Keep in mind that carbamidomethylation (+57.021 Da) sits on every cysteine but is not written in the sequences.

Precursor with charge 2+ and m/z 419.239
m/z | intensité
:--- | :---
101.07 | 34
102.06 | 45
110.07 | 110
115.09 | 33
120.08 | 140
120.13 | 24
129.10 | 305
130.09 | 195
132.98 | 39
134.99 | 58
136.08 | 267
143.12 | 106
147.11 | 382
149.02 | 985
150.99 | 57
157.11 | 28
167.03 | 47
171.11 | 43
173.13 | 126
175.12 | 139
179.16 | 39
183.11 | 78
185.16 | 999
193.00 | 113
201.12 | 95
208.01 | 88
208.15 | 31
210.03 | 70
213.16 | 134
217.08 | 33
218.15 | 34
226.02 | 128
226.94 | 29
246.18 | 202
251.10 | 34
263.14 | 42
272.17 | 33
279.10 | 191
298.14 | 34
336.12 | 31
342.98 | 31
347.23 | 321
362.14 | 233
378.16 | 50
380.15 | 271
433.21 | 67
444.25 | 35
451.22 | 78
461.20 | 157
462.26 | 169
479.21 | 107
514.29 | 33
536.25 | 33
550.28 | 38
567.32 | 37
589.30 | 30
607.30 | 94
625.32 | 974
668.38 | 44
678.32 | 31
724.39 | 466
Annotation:
147.11,y1
246.18,y2
347.23,y3
462.26,y4
625.32,y5
724.39,y6
213.16,b2
129.10,y1-H2O
130.09,y1-NH3
185.16,a2
173.13,internal-TV-CO
183.11,internal-TV-H2O
201.12,internal-TV
217.08,internal-DT
251.10,internal-YD-CO
263.14,internal-VY
279.10,internal-YD
362.14,internal-YDT-H2O
378.16,internal-VYD
380.15,internal-YDT
479.21,internal-VYDT
136.08,immonium Y
What it could be:
* IVYDTVK, probability 0.99
PTMs: none
Share of listed intensity explained: 64%
Bonds covered: 6 of 6
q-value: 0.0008

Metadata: The protein sample was treated with trypsin for digestion.